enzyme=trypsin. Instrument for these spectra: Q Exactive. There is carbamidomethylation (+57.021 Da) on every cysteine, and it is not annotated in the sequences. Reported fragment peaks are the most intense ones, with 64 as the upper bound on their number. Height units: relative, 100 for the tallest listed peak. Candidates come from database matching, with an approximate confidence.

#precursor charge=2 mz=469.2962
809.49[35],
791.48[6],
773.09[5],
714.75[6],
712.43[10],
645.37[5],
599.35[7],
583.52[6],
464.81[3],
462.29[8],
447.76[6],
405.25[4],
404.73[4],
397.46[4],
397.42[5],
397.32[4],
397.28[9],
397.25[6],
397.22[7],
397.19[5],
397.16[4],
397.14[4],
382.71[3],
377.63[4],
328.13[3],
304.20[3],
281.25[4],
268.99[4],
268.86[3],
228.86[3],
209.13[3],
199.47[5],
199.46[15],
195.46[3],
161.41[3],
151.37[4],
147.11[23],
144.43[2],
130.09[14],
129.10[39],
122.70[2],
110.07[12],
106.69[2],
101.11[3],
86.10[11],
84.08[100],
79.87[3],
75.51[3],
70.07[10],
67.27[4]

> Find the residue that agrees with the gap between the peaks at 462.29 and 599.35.
The residue mass of histidine (H) is 137.06, which matches the gap of 137.06.

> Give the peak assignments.
84.08 -> Imm-K-NH3 | 129.10 -> y1-H2O | 809.49 -> y7 | 147.11 -> y1 | 130.09 -> y1-NH3 | 110.07 -> Imm-H | 86.10 -> Imm-L/I | 70.07 -> Imm-P | 712.43 -> y6 | 462.29 -> y4 | 599.35 -> y5 | 791.48 -> b7 | 405.25 -> y7^2 | 101.11 -> a1 | 209.13 -> b2-NH3

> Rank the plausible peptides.
* KPLHTTIK (99%)

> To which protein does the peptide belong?
Phosphotransferase (FUT82_16225, A0A0B7GZH8, Treponema phagedenis), residues 154 to 161.